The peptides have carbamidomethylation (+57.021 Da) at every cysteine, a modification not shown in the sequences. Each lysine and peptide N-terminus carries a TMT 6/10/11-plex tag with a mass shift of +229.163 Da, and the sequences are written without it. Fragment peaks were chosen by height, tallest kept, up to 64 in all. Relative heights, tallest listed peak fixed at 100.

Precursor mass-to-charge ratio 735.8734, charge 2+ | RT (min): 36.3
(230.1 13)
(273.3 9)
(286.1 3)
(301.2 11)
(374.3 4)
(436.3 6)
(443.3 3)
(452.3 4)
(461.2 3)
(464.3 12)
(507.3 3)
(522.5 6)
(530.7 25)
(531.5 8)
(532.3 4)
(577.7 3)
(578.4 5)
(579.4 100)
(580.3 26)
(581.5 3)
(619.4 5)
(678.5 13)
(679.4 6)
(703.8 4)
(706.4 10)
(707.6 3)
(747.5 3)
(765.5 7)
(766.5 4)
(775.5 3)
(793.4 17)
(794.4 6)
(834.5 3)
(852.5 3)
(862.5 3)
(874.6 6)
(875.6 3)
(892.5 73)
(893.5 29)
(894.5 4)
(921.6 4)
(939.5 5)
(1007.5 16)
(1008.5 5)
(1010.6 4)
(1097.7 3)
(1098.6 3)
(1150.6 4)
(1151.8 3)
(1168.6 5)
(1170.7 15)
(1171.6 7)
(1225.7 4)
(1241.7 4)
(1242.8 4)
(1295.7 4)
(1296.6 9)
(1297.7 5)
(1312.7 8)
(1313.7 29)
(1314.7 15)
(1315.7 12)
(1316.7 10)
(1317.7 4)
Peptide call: AYDVSSSASAGAR [99%]
Chemical formula: C58[13C]4H100N17[15N]O23 | Intensity explained: 71% | Cleavages seen: 12 of 12 | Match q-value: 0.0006
Peak labels: 579.4 (b3); 892.5 (y10); 893.5 (y10 M+1); 580.3 (b3 M+1); 793.4 (y9); 1007.5 (y11); 1170.7 (y12); 678.5 (b4); 464.3 (b2); 301.2 (b1); 706.4 (y8); 273.3 (a1); 1296.6 (b12); 1171.6 (y12 M+1); 765.5 (b5); 874.6 (y10-H2O); 436.3 (a2); 794.4 (y9 M+1); 679.4 (b4 M+1); 939.5 (b7); 1168.6 (b10); 619.4 (y7); 1008.5 (y11 M+1); 1297.7 (b12 M+1); 1150.6 (b10-H2O); 921.6 (b7-H2O); 1225.7 (b11); 1010.6 (b8); 766.5 (b5 M+1); 374.3 (y4); 1097.7 (b9); 834.5 (b6-H2O); 443.3 (y5-H2O); 852.5 (b6); 875.6 (y10-H2O M+1); 775.5 (y9-H2O); 707.6 (y8 M+1); 461.2 (y5); 747.5 (b5-H2O)

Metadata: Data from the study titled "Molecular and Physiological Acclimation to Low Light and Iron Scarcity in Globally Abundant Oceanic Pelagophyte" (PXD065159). Sampled organism(s): Pelagomonas calceolata. Conditions of this sample: strain: CCMP1756; material: cells; medium: Aquil synthetic seawater; mixed conditions: iron replete, deplete and resupply at high and low light, day and night, plus pooled reference; fraction: 4. Digestion of the proteins employed trypsin. Data were collected with CID fragmentation on LTQ Orbitrap Velos. Fragments were measured at unit resolution, so match them within 0.5 m/z.